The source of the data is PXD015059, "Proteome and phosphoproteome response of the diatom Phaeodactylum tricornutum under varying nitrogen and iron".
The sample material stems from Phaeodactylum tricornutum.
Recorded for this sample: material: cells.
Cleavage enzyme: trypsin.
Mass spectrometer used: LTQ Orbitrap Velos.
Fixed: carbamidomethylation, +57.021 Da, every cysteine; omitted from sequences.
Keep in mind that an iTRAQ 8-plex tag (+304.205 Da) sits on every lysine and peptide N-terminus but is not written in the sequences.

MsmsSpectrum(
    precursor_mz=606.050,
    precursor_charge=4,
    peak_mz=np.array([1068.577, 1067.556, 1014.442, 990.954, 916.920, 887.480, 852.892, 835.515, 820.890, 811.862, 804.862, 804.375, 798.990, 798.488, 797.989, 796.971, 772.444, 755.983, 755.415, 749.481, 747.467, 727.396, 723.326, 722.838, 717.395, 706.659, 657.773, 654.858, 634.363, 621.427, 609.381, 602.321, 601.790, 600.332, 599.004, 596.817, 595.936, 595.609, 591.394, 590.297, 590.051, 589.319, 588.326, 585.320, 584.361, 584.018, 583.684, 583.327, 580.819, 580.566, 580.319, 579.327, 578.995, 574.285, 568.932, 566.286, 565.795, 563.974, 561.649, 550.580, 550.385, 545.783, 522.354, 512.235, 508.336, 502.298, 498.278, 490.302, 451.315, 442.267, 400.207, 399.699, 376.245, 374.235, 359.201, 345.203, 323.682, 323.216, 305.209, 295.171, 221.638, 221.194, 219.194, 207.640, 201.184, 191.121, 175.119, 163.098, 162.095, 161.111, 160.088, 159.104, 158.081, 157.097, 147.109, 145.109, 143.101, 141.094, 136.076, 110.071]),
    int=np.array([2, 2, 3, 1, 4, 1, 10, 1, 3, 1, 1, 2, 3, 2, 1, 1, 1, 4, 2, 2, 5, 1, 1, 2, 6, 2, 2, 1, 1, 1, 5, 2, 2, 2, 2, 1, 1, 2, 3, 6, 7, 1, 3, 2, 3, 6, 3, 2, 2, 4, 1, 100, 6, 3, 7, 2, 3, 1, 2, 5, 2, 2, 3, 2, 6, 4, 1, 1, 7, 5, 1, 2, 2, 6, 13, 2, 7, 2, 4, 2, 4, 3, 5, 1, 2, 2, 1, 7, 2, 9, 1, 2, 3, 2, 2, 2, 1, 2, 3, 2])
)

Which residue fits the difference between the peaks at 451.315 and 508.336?
gap=57.021; residue=glycine (G); residue mass=57.021

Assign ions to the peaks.
immonium H at 110.071, immonium Y at 136.076, b1^2+ at 221.638, b2^2+ at 295.171, cleaved tag at 305.209, b3^2+ at 323.682, b4^2+ at 359.201, b1 at 442.267, y1 at 451.315, y2 at 508.336, b11^3+ at 512.235, b12^3+ at 550.580, y12^3+ at 568.932, prec-17^4+ at 601.790, y3 at 609.381, b4 at 717.395, y10^2+ at 722.838, y4-17 at 755.415, y4 at 772.444, y11^2+ at 804.375, y12-64^2+ at 820.890, y12^2+ at 852.892, y5 at 887.480, y14^2+ at 916.920

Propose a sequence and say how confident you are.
{"HFGAPYGTM(+15.99)HDDYTGK": 0.99}

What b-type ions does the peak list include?
b1, b2, b3, b4, b11 and b12.

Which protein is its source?
thymidylate synthase (PTTT1_LOCUS4578, A0A8J9TDX2), residues 48 to 63.

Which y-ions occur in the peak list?
y1, y2, y3, y4, y5, y10, y11, y12 and y14.

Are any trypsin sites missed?
No, none.